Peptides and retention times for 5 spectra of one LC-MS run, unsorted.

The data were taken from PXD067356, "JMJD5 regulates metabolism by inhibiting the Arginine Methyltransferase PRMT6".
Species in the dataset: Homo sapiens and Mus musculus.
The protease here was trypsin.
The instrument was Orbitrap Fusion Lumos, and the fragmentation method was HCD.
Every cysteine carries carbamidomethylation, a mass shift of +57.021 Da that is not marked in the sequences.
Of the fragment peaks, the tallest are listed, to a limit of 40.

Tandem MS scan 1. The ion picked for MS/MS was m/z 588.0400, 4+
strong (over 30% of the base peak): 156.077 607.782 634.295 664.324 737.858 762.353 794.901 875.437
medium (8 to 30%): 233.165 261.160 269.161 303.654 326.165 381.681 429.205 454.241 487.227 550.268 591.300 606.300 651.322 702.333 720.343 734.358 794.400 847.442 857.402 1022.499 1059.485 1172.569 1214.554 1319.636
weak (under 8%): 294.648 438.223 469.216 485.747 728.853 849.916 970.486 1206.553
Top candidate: NRESFQIFLDELHEHGQLH
Probability: 0.99
Fragment matches: 156.077: y(1); 233.165: internal-IF-CO; 261.160: internal-IF; 269.161: y(2); 381.681: b(6)++; 429.205: y(7)++; 438.223: b(7)++; 454.241: y(4); 469.216: b(4)-H2O; 485.747: y(8)++; 487.227: b(4); 550.268: y(9)++; 591.300: y(5); 606.300: a(5); 607.782: y(10)++; 634.295: b(5); 664.324: y(11)++; 702.333: y(6)-H2O; 720.343: y(6); 728.853: y(12)-H2O++; 734.358: a(6); 737.858: y(12)++; 762.353: b(6); 794.400: y(13)++; 794.901: y(13)++ 13C; 847.442: a(7); 849.916: y(14)-NH3++; 857.402: y(7); 875.437: b(7); 970.486: y(8); 1022.499: b(8); 1214.554: y(10)
RT: 42.3 min

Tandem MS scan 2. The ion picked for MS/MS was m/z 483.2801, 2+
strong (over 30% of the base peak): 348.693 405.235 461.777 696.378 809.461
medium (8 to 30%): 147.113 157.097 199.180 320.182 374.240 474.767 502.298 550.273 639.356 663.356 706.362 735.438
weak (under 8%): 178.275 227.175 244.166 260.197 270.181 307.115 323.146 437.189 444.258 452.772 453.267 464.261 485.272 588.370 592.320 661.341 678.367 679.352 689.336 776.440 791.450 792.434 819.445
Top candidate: (+43.01)-LLGHQNLK
Probability: 0.85
Fragment matches: 147.113: y(1); 157.097: b(1); 260.197: y(2); 270.181: b(2); 320.182: y(5)++; 323.146: internal-GHQ; 348.693: y(6)++; 374.240: y(3); 405.235: y(7)++; 437.189: internal-GHQN; 464.261: b(4); 474.767: precursor-NH3++; 485.272: y(4)-NH3; 502.298: y(4); 592.320: b(5); 639.356: y(5); 678.367: a(6); 679.352: y(6)-NH3; 689.336: b(6)-NH3; 696.378: y(6); 706.362: b(6); 791.450: a(7); 792.434: y(7)-NH3; 809.461: y(7); 819.445: b(7)
RT: 30.6 min

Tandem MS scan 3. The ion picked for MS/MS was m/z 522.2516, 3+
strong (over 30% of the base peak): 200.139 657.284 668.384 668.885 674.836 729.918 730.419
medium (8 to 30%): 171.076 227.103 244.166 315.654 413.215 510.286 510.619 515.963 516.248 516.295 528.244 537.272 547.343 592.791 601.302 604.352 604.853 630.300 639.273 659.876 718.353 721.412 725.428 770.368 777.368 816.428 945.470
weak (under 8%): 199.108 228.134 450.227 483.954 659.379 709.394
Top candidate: ESFQRFLEN(+0.98)HEK
Probability: 0.99
Fragment matches: 315.654: b(5)-H2O++; 413.215: y(3); 450.227: y(10)+++; 516.248: precursor-H2O+++; 528.244: y(4); 537.272: y(8)++; 592.791: y(9)-NH3++; 601.302: y(9)++; 630.300: b(5)-H2O; 639.273: y(5)-H2O; 657.284: y(5); 674.836: y(10)++; 718.353: y(11)++; 770.368: y(6); 777.368: b(6)-H2O
RT: 32.9 min

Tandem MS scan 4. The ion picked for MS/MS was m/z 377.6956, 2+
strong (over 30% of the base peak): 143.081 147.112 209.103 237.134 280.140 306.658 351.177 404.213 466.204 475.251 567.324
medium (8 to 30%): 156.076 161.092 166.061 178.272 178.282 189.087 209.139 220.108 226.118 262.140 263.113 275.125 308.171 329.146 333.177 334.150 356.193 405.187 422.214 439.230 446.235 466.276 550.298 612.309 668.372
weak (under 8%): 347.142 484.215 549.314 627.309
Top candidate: (+43.01)-VHAAADK
Probability: 0.85
Fragment matches: 143.081: b(1); 147.112: y(1); 209.103: internal-HA; 262.140: y(2); 280.140: b(2); 306.658: y(6)++; 329.146: internal-AAAD; 333.177: y(3); 351.177: b(3); 404.213: y(4); 422.214: b(4); 475.251: y(5); 612.309: y(6)
RT: 7.6 min

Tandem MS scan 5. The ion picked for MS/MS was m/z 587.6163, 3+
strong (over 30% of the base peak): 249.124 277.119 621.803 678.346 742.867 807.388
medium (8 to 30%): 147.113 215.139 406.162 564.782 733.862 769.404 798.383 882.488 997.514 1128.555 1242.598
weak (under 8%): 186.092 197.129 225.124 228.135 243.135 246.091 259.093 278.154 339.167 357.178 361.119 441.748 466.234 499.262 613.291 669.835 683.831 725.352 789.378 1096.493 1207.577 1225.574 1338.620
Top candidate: FEELNMDLFRSTMK
Probability: 0.99
Fragment matches: 147.113: y(1); 215.139: internal-EL-CO; 225.124: internal-EL-H2O; 228.135: internal-LN; 243.135: internal-EL; 246.091: internal-NM; 249.124: a(2); 259.093: internal-EE; 277.119: b(2); 278.154: y(2); 339.167: internal-ELN-H2O; 357.178: internal-ELN; 361.119: internal-NMD; 406.162: b(3); 441.748: y(7)++; 466.234: y(4); 499.262: y(8)++; 564.782: y(9)++; 613.291: y(10)-NH3++; 621.803: y(10)++; 669.835: y(11)-NH3++; 678.346: y(11)++; 733.862: y(12)-H2O++; 742.867: y(12)++; 769.404: y(6); 798.383: y(13)-H2O++; 807.388: y(13)++; 882.488: y(7); 997.514: y(8); 1128.555: y(9); 1225.574: y(10)-NH3; 1242.598: y(10)
RT: 44.4 min